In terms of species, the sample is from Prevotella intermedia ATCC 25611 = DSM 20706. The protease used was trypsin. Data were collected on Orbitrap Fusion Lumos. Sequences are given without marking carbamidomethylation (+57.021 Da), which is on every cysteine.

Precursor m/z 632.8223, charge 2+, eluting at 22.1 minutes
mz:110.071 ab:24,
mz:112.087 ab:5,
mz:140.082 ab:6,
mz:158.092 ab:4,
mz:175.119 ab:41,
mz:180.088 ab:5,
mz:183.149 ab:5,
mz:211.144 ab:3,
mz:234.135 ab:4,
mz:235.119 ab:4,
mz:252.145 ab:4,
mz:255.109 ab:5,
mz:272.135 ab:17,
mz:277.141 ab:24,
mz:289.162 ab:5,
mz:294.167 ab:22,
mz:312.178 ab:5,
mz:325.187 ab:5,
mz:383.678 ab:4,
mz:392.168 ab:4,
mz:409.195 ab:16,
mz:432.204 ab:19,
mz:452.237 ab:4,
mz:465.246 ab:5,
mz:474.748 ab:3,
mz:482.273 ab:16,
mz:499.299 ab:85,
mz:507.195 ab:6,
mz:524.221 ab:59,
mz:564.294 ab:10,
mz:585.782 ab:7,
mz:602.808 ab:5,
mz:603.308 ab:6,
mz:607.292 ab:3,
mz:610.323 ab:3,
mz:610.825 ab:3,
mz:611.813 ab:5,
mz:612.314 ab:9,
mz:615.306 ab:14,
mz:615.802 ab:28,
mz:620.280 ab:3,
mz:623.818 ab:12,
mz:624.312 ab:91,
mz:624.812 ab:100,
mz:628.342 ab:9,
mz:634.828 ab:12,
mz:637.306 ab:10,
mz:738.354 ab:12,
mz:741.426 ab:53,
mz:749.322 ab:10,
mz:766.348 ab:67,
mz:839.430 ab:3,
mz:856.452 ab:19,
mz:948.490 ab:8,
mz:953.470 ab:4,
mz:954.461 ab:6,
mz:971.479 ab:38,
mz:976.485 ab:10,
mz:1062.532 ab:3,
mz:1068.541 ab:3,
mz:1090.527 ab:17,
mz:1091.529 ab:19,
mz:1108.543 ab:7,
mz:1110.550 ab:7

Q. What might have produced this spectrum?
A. HRDDLEPINR
Assignment confidence: 0.99

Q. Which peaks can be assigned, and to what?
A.
175.12  y1 +R
289.16  y2 +N
499.30  y4 +PI
628.34  y5 +E
741.43  y6 +L
856.45  y7 +D
971.48  y8 +D
564.29  y9++ +R
294.17  b2 +HR
409.20  b3 +D
524.22  b4 +D
637.31  b5 +L
766.35  b6 +E
383.68  b6++
432.20  b7++ +P
976.49  b8 +I
1090.53  b9 +N
158.09  y1-NH3
272.14  y2-NH3
482.27  y4-NH3
839.43  y7-NH3
953.47  y8-H2O
954.46  y8-NH3
1110.55  y9-NH3
277.14  b2-NH3
392.17  b3-NH3
507.20  b4-NH3
620.28  b5-NH3
749.32  b6-NH3
738.35  a6
948.49  a8
1062.53  a9
623.82  prec-H2O++
624.31  prec-NH3++
183.15  internal-PI-CO
211.14  internal-PI
325.19  internal-PIN
110.07  imm(H)
112.09  imm(R-NH3)
624.81  prec-NH3++ M+1
1091.53  b9 M+1

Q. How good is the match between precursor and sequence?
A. The computed m/z is 632.8233; the error is therefore -1.5 ppm.

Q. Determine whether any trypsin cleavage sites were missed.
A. Yes: after R2 (1 in all).